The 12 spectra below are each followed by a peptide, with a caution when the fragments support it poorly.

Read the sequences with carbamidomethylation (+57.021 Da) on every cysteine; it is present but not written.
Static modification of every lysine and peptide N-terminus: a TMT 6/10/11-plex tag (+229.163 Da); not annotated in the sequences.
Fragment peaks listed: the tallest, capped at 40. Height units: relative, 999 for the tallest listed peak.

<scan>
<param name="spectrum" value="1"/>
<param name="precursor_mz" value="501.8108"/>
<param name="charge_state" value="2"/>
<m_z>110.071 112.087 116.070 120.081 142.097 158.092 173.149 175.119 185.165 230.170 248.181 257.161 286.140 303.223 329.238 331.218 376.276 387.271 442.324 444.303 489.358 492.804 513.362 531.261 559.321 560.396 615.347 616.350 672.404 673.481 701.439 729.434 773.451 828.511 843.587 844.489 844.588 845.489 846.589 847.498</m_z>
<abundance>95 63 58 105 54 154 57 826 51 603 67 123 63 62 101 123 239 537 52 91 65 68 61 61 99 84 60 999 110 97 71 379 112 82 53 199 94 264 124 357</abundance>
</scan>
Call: TLGDLVR 0.95
Precursor neutral mass: 1001.607 Da
Peak assignments: {"112.087": "imm(R-NH3)", "158.092": "y1-NH3+", "175.119": "y1+", "230.170": "tag ion", "257.161": "y2-NH3+", "286.140": "internal-LGD", "303.223": "a1+", "331.218": "b1+", "387.271": "y3+", "444.303": "b2+", "492.804": "precursor-H2O++", "559.321": "y5+", "616.350": "b4+", "672.404": "y6+", "701.439": "a5+", "729.434": "b5+", "828.511": "b6+"}

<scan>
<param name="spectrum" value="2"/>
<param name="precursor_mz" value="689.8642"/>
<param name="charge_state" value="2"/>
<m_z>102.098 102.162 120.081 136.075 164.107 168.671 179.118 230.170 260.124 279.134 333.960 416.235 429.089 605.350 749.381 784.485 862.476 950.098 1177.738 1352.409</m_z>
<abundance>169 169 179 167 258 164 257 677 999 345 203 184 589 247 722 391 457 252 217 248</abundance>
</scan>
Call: GEWFLLGSPGS 0.90
Precursor neutral mass: 1377.714 Da
Peak assignments: {"120.081": "imm(F)", "230.170": "tag ion", "260.124": "y3+", "416.235": "b2+", "749.381": "b4+", "862.476": "b5+"}

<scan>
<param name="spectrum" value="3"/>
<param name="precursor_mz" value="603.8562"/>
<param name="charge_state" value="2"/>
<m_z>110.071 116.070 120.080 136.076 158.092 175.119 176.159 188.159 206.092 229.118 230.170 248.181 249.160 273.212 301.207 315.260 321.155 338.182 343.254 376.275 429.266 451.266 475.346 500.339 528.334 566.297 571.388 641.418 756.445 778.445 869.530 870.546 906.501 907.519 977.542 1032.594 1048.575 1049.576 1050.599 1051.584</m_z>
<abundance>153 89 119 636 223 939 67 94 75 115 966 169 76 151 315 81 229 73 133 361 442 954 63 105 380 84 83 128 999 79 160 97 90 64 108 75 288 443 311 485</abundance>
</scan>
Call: AQVLDLYR 0.99
Precursor neutral mass: 1205.698 Da
Peak assignments: {"136.076": "imm(Y)", "158.092": "y1-NH3+", "175.119": "y1+", "229.118": "internal-LD", "230.170": "tag ion", "273.212": "a1+", "301.207": "b1+", "321.155": "y2-NH3+", "338.182": "y2+", "429.266": "b2+", "451.266": "y3+", "500.339": "a3+", "528.334": "b3+", "566.297": "y4+", "641.418": "b4+", "756.445": "b5+", "778.445": "y6+", "869.530": "b6+", "906.501": "y7+", "1032.594": "b7+"}

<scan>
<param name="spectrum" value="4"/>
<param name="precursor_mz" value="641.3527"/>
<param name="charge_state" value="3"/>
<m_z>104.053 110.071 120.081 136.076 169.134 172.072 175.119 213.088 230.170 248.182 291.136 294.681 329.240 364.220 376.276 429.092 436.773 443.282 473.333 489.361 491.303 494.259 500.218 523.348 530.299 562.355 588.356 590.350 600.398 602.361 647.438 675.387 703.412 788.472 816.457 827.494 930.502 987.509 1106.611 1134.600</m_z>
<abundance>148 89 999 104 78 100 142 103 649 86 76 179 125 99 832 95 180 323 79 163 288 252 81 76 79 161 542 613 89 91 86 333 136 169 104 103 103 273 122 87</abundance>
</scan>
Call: VNFPENGFLSPDK 0.99
Precursor neutral mass: 1921.036 Da
Peak assignments: {"120.081": "imm(F)", "172.072": "internal-NG", "213.088": "internal-PD", "230.170": "tag ion", "294.681": "y3++", "329.240": "b1+", "376.276": "y1+", "443.282": "b2+", "491.303": "y2+", "562.355": "a3+", "588.356": "y3+", "590.350": "b3+", "675.387": "y4+", "788.472": "y5+", "987.509": "b7+", "1106.611": "y8+"}

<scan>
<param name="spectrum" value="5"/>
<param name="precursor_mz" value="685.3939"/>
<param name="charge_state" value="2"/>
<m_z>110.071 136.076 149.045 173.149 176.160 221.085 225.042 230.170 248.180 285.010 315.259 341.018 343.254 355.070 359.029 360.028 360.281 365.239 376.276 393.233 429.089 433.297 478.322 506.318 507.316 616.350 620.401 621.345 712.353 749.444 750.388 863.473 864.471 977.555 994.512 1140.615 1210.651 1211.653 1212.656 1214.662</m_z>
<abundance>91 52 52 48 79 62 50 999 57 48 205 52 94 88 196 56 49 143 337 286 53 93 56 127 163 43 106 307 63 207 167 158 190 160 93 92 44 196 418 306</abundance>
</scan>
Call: YLDELMK 0.99
Precursor neutral mass: 1368.773 Da
Peak assignments: {"136.076": "imm(Y)", "230.170": "tag ion", "365.239": "a1+", "376.276": "y1+", "393.233": "b1+", "478.322": "a2+", "506.318": "b2+", "507.316": "y2+", "620.401": "y3+", "621.345": "b3+", "749.444": "y4+", "750.388": "b4+", "863.473": "b5+", "864.471": "y5+", "977.555": "y6+", "994.512": "b6+"}

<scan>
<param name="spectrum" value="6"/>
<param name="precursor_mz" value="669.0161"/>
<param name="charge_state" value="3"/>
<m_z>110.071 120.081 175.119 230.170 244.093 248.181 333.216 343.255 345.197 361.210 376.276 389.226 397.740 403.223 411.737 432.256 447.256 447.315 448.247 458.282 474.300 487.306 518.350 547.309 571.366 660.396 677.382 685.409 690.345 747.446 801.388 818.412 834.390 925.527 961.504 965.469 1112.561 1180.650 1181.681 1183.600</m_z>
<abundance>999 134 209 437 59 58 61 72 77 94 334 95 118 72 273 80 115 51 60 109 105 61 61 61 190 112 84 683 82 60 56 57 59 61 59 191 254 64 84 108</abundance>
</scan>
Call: DLLNHAFFQEETGVR 0.99
Precursor neutral mass: 2004.026 Da
Peak assignments: {"110.071": "imm(H)", "120.081": "imm(F)", "175.119": "y1+", "230.170": "tag ion", "345.197": "b1+", "403.223": "b5-NH3++", "411.737": "b5++", "432.256": "y4+", "447.256": "b6++", "458.282": "b2+", "571.366": "b3+", "685.409": "b4+", "690.345": "y6+", "965.469": "y8+"}

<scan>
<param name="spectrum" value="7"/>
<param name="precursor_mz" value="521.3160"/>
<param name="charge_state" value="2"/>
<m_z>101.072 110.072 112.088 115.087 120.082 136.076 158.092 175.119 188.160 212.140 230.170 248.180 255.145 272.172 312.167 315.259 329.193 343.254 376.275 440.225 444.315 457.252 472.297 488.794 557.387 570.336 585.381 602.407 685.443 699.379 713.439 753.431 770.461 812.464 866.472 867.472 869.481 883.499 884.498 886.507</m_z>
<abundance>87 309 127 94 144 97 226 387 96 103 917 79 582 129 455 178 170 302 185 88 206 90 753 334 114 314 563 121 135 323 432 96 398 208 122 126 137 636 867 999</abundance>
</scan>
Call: LELQGPR 0.98
Precursor neutral mass: 1040.617 Da
Peak assignments: {"101.072": "imm(Q)", "112.088": "imm(R-NH3)", "158.092": "y1-NH3+", "175.119": "y1+", "230.170": "tag ion", "255.145": "y2-NH3+", "272.172": "y2+", "312.167": "y3-NH3+", "315.259": "a1+", "329.193": "y3+", "343.254": "b1+", "440.225": "y4-NH3+", "457.252": "y4+", "472.297": "b2+", "557.387": "a3+", "570.336": "y5+", "585.381": "b3+", "685.443": "a4+", "699.379": "y6+", "713.439": "b4+", "753.431": "b5-NH3+", "770.461": "b5+"}

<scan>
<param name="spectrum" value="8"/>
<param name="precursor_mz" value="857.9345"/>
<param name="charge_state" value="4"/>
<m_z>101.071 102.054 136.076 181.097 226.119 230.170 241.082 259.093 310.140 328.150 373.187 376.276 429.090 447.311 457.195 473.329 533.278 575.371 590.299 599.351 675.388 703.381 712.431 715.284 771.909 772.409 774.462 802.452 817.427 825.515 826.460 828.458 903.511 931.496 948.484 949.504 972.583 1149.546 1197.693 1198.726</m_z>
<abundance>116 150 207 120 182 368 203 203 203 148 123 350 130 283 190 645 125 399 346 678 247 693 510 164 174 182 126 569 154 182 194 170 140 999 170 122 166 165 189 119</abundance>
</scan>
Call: SSEGLVEPTEEEEQLTEDPQFLHQAK 0.99
Precursor neutral mass: 3427.709 Da
Peak assignments: {"101.071": "imm(Q)", "102.054": "imm(E)", "226.119": "internal-PQ", "230.170": "tag ion", "241.082": "internal-EE-H2O", "259.093": "internal-EE", "310.140": "internal-EPT-H2O", "328.150": "internal-EPT", "373.187": "internal-PQF", "376.276": "y1+", "447.311": "y2+", "457.195": "internal-EPTE", "533.278": "b3+", "575.371": "y3+", "590.299": "b4+", "599.351": "y8++", "675.388": "a5+", "703.381": "b5+", "712.431": "y4+", "771.909": "y11++", "772.409": "y11++ isotope", "802.452": "b6+", "825.515": "y5+", "828.458": "y12++", "931.496": "b7+", "948.484": "y14-NH3++", "972.583": "y6+", "1197.693": "y8+"}

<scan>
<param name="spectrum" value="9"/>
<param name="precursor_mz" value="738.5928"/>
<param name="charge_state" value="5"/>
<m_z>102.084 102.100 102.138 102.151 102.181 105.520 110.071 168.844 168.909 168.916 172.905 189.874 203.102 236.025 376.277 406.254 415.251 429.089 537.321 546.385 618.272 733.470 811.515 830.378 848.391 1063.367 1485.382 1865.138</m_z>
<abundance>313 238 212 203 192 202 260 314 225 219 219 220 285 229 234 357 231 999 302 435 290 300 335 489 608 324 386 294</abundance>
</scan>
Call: ANCDASLIVTEELHLITFETEVYHQGLK 0.60 / another sequence or form 0.40
Precursor neutral mass: 3687.928 Da
Peak assignments: {"110.071": "imm(H)", "376.277": "y1+", "406.254": "y5++", "415.251": "b2+", "537.321": "y7++", "546.385": "y3+", "830.378": "b6-H2O+", "848.391": "b6+"}

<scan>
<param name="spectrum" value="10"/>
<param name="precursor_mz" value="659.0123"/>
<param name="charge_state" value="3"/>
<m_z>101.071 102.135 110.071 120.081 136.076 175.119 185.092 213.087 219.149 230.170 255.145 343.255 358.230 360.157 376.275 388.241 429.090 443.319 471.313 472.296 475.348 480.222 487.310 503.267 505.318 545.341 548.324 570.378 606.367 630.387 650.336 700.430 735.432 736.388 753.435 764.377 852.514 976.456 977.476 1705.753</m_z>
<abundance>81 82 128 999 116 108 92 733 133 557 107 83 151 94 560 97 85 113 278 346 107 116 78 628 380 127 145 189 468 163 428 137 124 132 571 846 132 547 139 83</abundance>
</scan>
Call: SADFNPDFVFTEK 0.99
Precursor neutral mass: 1974.015 Da
Peak assignments: {"120.081": "imm(F)", "185.092": "internal-PD-CO", "213.087": "internal-PD", "230.170": "tag ion", "360.157": "internal-PDF", "376.275": "y1+", "388.241": "b2+", "487.310": "y2-H2O+", "503.267": "b3+", "505.318": "y2+", "606.367": "y3+", "650.336": "b4+", "736.388": "a5+", "753.435": "y4+", "764.377": "b5+", "976.456": "b7+"}

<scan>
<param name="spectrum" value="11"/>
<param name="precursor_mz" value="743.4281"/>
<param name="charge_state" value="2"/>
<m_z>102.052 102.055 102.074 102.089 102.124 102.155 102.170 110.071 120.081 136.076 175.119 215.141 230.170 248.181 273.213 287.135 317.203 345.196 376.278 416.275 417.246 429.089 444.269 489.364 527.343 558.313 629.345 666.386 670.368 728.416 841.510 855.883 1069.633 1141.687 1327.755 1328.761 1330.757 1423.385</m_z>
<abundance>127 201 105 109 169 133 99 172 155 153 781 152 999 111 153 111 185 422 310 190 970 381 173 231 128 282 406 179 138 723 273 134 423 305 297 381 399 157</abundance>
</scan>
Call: DVNAVLIDLER 0.99
Precursor neutral mass: 1484.842 Da
Peak assignments: {"102.055": "imm(E)", "175.119": "y1+", "230.170": "tag ion", "287.135": "y2-NH3+", "317.203": "a1+", "345.196": "b1+", "416.275": "a2+", "417.246": "y3+", "444.269": "b2+", "558.313": "b3+", "629.345": "b4+", "728.416": "b5+", "841.510": "b6+"}

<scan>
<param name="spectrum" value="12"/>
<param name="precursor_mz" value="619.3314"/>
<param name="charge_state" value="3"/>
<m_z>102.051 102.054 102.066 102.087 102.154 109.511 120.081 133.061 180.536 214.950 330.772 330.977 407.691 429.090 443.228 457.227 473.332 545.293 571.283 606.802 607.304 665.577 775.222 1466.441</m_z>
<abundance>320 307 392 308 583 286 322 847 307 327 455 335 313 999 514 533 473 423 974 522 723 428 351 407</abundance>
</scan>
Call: EHM(ox)GNVVEALIALTN 0.90
Precursor neutral mass: 1854.972 Da
Peak assignments: {"133.061": "y1+", "407.691": "b5++", "457.227": "b6++", "571.283": "b8++", "606.802": "b9++", "607.304": "b9++ isotope"}

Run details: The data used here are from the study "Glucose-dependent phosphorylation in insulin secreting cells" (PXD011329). In terms of species, the sample is from Rattus norvegicus. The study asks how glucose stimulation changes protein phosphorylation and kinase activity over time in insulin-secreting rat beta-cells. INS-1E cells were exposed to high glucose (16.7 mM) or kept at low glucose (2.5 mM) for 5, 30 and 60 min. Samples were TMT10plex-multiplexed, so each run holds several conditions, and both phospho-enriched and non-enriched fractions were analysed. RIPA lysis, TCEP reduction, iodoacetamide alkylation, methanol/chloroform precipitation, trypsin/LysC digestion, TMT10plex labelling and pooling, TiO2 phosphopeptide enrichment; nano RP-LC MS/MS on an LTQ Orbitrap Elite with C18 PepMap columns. enzyme=trypsin. Instrument of acquisition: LTQ Orbitrap Elite.